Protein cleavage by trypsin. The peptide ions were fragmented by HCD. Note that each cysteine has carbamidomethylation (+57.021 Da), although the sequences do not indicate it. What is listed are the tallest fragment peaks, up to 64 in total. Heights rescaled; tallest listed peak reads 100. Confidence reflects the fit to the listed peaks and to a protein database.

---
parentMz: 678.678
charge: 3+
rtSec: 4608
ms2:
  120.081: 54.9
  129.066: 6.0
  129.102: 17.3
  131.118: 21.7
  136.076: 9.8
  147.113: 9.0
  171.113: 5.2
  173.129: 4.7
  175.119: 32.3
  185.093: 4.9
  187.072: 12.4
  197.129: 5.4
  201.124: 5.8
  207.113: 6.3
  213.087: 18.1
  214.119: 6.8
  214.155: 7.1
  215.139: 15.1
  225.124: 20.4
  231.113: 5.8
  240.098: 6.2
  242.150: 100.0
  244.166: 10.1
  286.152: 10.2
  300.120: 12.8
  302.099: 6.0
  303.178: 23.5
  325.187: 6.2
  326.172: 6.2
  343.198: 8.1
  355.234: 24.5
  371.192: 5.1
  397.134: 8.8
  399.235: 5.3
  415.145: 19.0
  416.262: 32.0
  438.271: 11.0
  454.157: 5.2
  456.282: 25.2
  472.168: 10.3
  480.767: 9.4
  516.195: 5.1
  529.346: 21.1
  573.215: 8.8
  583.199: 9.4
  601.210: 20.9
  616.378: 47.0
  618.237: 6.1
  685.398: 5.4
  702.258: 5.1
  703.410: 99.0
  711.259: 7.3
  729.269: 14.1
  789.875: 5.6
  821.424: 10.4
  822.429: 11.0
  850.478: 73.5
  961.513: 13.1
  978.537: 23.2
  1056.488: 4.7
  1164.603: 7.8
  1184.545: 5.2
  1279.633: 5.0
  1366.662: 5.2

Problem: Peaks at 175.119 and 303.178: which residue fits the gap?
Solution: The interval measures 128.059 and matches glutamine (Q), residue mass 128.059.

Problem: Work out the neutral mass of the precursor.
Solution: First m/z − 1.00728, then × 3: 2033.012 Da.

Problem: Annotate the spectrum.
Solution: b2 242.150 | y6 703.410 | y7 850.478 | F immonium 120.081 | y5 616.378 | y1 175.119 | y3 416.262 | b4 456.282 | b3 355.234 | y2 303.178 | y8 978.537 | y4 529.346 | int PDSN[Deamidated]GE 601.210 | b2-NH3 225.124 | int PDSN[Deamidated] 415.145 | int PD 213.087 | int IT 215.139 | y8-NH3 961.513 | int PDS 300.120 | int GE 187.072 | b4-H2O 438.271 | int PDSN[Deamidated]G 472.168 | y2-NH3 286.152 | y8-H2O^2+ 480.767 | int QIT 343.198 | y10 1164.603 | a2 214.155 | int QIT-H2O 325.187 | int N[Deamidated]GE 302.099 | int SL 201.124 | y14^2+ 789.875 | y6-H2O 685.398 | int IT-H2O 197.129 | y3-NH3 399.235 | b11 1184.545 | y12 1366.662 | y11 1279.633 | int PD-CO 185.093 | b10 1056.488 | int SL-CO 173.129

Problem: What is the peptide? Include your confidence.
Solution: LQITPDSN[Deamidated]GEQFSSLIQR
Reliability: 99%

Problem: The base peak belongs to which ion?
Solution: What appears at m/z 242.150 is b2, namely the first 2 residues (LQ), charge 1+.

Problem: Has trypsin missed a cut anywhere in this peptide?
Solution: No.